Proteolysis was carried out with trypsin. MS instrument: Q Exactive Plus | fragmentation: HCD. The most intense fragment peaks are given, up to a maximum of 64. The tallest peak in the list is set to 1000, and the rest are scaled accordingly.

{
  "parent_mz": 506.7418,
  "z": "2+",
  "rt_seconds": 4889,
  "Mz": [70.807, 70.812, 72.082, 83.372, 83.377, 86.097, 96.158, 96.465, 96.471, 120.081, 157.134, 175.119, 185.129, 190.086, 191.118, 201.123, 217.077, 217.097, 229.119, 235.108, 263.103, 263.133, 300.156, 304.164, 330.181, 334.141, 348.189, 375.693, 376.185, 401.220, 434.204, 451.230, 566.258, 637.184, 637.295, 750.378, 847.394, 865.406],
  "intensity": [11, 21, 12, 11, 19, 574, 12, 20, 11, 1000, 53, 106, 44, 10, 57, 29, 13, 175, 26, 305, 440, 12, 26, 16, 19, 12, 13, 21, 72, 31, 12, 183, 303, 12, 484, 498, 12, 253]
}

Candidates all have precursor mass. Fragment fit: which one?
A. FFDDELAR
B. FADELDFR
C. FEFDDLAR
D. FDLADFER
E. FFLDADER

D, sequence FDLADFER.

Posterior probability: 99%
Assigned peaks:
175.12: y(1)
304.16: y(2)
451.23: y(3)
566.26: y(4)
637.30: y(5)
750.38: y(6)
375.69: y(6)++
865.41: y(7)
263.10: b(2)
376.19: b(3)
434.20: y(3)-NH3
847.39: y(7)-H2O
235.11: a(2)
348.19: a(3)
157.13: int(LA-CO)
185.13: int(LA)
201.12: int(DL-CO)
229.12: int(DL)
300.16: int(DLA)
334.14: int(ADF)
86.10: immonium L/I
120.08: immonium F